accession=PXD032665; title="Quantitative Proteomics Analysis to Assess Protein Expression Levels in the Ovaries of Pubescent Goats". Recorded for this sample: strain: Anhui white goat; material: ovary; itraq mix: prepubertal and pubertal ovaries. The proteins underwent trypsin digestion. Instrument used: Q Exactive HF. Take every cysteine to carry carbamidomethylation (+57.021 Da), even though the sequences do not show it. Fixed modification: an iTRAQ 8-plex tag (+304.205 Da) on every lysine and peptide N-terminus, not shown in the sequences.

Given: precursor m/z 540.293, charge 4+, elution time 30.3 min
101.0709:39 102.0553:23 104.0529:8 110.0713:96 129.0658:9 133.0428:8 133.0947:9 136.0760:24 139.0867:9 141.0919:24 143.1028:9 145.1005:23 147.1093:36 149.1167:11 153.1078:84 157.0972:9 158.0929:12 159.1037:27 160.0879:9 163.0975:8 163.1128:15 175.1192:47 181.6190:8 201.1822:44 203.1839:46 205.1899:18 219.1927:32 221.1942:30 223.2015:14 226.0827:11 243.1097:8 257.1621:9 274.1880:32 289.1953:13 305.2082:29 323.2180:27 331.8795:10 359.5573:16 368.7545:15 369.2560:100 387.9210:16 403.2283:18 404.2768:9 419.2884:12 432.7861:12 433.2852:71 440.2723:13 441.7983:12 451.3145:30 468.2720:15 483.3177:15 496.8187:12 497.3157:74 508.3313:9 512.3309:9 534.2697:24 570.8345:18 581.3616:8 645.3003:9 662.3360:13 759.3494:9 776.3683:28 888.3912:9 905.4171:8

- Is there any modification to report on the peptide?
  Yes, the following: oxidation on M4.

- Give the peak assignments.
  immonium Q 101.0709
immonium E 102.0553
immonium M 104.0529
y1-NH3 158.0929
y1 175.1192
y2-NH3 257.1621
y2 274.1880
b1++ 369.2560
y3 403.2283
b2++ 433.2852
b3++ 497.3157
y4 534.2697
b4++ 570.8345
y5-NH3 645.3003
y5 662.3360
y6-NH3 759.3494
y6 776.3683
y7-NH3 888.3912
y7 905.4171

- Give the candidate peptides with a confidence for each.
  KQQM(+15.99)LENQMEVR (99%)

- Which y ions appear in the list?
  y1, y2, y3, y4, y5, y6 and y7.